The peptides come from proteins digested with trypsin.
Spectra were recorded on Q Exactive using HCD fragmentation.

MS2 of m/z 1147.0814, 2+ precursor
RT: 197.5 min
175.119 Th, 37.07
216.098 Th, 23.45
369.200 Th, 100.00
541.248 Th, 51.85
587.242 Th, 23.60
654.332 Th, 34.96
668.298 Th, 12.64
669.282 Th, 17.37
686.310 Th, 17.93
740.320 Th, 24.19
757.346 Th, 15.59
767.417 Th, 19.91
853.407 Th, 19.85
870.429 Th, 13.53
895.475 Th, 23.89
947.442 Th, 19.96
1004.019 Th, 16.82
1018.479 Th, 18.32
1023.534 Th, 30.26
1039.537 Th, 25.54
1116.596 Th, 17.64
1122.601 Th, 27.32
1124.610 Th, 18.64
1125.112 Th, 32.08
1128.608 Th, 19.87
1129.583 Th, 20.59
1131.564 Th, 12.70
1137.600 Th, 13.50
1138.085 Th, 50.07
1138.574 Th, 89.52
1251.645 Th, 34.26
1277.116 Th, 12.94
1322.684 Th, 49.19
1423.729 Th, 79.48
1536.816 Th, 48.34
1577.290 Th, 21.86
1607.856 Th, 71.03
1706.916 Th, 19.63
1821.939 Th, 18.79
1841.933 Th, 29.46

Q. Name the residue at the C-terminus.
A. R, that is, arginine.

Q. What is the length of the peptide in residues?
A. Number of residues: 21.

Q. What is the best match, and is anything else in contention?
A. NTAGQDVALTAEVQQLLGDH[Carbamidomethyl]R 0.90

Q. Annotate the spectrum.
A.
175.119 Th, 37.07 y1
216.098 Th, 23.45 b2
369.200 Th, 100.00 y2
541.248 Th, 51.85 y4
587.242 Th, 23.60 b6
654.332 Th, 34.96 y5
668.298 Th, 12.64 b7-H2O
669.282 Th, 17.37 b7-NH3
686.310 Th, 17.93 b7
740.320 Th, 24.19 b8-NH3
757.346 Th, 15.59 b8
767.417 Th, 19.91 y6
853.407 Th, 19.85 b9-NH3
870.429 Th, 13.53 b9
895.475 Th, 23.89 y7
947.442 Th, 19.96 none
1004.019 Th, 16.82 y18²⁺
1018.479 Th, 18.32 none
1023.534 Th, 30.26 y8
1039.537 Th, 25.54 y19²⁺
1116.596 Th, 17.64 none
1122.601 Th, 27.32 y9
1124.610 Th, 18.64 none
1125.112 Th, 32.08 none
1128.608 Th, 19.87 none
1129.583 Th, 20.59 none
1131.564 Th, 12.70 none
1137.600 Th, 13.50 none
1138.085 Th, 50.07 precursor-H2O²⁺
1138.574 Th, 89.52 precursor-NH3²⁺
1251.645 Th, 34.26 y10
1277.116 Th, 12.94 none
1322.684 Th, 49.19 y11
1423.729 Th, 79.48 y12
1536.816 Th, 48.34 y13
1577.290 Th, 21.86 none
1607.856 Th, 71.03 y14
1706.916 Th, 19.63 y15
1821.939 Th, 18.79 y16
1841.933 Th, 29.46 none